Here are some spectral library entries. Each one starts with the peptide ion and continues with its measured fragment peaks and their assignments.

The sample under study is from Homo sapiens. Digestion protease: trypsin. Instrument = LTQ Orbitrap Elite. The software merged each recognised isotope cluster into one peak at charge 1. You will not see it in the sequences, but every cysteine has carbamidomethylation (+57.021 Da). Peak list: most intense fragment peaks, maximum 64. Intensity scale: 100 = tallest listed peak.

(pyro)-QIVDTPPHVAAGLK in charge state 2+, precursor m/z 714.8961
120.080	2	?
129.103	5	y1-H2O
130.066	6	?
136.076	2	?
147.113	6	y1
159.092	6	?
178.054	9	?
187.086	2	?
189.087	5	?
210.026	7	?
215.104	6	?
217.082	8	?
225.100	4	?
259.092	2	?
270.146	3	?
273.135	14	?
284.103	5	?
298.140	5	int. VDT-H2O
301.129	14	?
303.177	11	?
316.151	4	int. VDT
324.193	7	b3
388.256	2	y4
393.213	2	?
396.741	3	y8²⁺
413.143	2	?
430.172	8	?
439.222	10	b4
445.188	3	?
459.295	5	y5
522.256	3	b5-H2O
540.266	16	b5
542.186	3	?
544.305	2	y11-H2O²⁺
553.300	4	y11²⁺
558.362	2	y6
559.209	9	?
627.270	3	?
644.299	42	?
655.276	3	?
672.302	4	?
678.340	6	?
695.421	4	y7
702.323	2	?
746.892	3	?
757.385	20	?
792.475	16	y8
811.059	4	?
854.417	3	b8-NH3
859.737	4	?
870.477	11	?
871.439	5	b8
889.526	100	y9
905.763	2	?
990.577	27	y10
999.506	14	?
1008.475	3	?
1045.556	3	?
1105.599	3	y11
1128.559	22	?
1206.608	8	?
1305.675	5	?
1410.772	12	?
1427.784	40	?
Probability correct: 99%

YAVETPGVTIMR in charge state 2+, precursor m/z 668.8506
120.082	6	?
123.855	5	?
136.075	31	imm(Y)
169.588	4	?
175.090	8	?
175.119	6	y1
178.054	14	?
201.124	6	int. VT
203.085	7	?
207.113	25	a2
210.027	8	?
211.144	11	?
229.119	12	int. VE
235.107	51	b2
300.154	5	int. AVE
334.177	11	b3
341.018	5	?
355.073	5	?
356.072	6	?
358.198	23	?
359.027	21	?
387.220	6	y7²⁺
428.739	7	y8-H2O²⁺
437.744	10	y8²⁺
447.189	5	?
463.222	6	b4
465.198	7	?
520.295	8	y4
536.276	5	?
773.432	100	y7
874.481	38	y8
1003.522	45	y9
1102.588	21	y10
Probability correct: 99%

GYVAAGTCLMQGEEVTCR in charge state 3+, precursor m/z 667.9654
127.087	18	?
130.086	9	?
133.044	9	imm(C(cam))
136.076	21	imm(Y)
147.113	21	?
155.082	32	?
159.092	14	?
178.053	53	?
185.867	10	?
193.098	22	a2
210.026	35	?
221.092	20	b2
227.105	21	?
230.078	13	?
244.130	18	?
274.020	9	?
320.162	18	b3
327.641	9	?
335.147	10	y2
341.017	9	?
355.072	10	?
359.028	17	?
360.029	17	?
430.086	16	?
432.722	12	?
436.199	22	y3
457.702	13	?
487.228	23	?
506.226	9	?
507.203	12	?
535.260	13	y4
547.307	41	?
620.281	11	?
664.309	18	y5
716.383	13	?
733.390	50	?
759.897	17	?
827.369	39	?
848.388	11	?
850.376	31	y7
864.426	48	?
865.442	21	?
866.954	14	?
867.447	26	?
887.925	13	?
894.421	12	?
896.392	17	?
914.401	44	?
923.984	28	?
978.432	22	y8
979.456	11	?
993.471	37	?
1090.524	100	?
1090.534	19	?
1109.472	16	y9
1604.821	89	?
Probability correct: 99%

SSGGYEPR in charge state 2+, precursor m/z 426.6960
110.071	34	?
116.071	5	?
120.081	10	?
129.066	17	?
129.102	18	?
129.139	5	?
130.086	5	?
133.061	12	?
136.075	18	imm(Y)
141.103	9	?
145.061	7	?
147.076	45	a2
147.112	14	?
149.024	35	?
157.061	11	b2-H2O
166.061	8	?
169.098	11	?
171.149	11	?
175.071	23	b2
175.119	11	y1
213.086	15	?
214.085	9	b3-H2O
219.113	10	?
223.156	5	?
230.114	88	?
234.125	8	?
251.151	18	?
255.146	9	y2-NH3
260.198	10	?
267.117	26	?
272.172	45	y2
278.932	12	?
279.134	19	?
288.175	12	?
295.112	5	?
297.712	6	?
311.711	7	?
361.189	13	?
369.241	9	?
401.214	12	y3
403.736	5	?
412.251	12	?
467.343	8	?
476.272	38	?
485.355	8	?
515.291	8	?
564.280	15	y4
575.334	11	?
578.385	5	?
593.418	6	?
594.417	17	?
602.326	30	?
604.403	10	?
621.299	27	y5
621.410	12	?
622.413	39	?
656.343	8	?
678.321	100	y6
683.390	5	?
739.386	19	?
754.432	5	?
765.363	6	?
834.488	27	?
852.550	25	?
Probability correct: 99%